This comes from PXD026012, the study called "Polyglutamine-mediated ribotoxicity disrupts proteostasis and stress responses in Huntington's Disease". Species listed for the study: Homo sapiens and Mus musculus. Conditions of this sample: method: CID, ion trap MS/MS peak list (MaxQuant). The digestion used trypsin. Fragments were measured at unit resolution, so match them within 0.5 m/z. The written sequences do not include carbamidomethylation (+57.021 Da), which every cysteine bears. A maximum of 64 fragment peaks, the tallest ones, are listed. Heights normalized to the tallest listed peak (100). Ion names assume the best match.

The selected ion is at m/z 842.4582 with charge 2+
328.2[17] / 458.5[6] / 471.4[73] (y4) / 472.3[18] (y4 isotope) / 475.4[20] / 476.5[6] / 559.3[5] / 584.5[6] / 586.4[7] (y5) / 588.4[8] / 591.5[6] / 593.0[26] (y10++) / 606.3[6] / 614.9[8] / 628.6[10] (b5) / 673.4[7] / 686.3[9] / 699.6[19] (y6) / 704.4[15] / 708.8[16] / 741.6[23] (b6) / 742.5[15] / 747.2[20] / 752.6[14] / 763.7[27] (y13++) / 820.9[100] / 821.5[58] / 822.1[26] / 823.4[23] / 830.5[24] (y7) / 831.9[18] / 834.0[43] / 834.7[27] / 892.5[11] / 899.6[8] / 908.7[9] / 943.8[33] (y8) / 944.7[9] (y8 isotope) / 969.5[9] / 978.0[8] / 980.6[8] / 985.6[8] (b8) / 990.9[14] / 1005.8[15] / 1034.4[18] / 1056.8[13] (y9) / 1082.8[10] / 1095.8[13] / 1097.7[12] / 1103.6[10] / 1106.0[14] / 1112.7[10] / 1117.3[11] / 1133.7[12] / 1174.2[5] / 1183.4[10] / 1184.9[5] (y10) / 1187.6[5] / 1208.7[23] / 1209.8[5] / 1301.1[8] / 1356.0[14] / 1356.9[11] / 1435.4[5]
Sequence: [Carbamyl]-DLLDQILMLDPAKR [85%]
Mods: carbamylation on the N-terminus
Chemical formula: C73H126N20O23S
Error: -0.4 ppm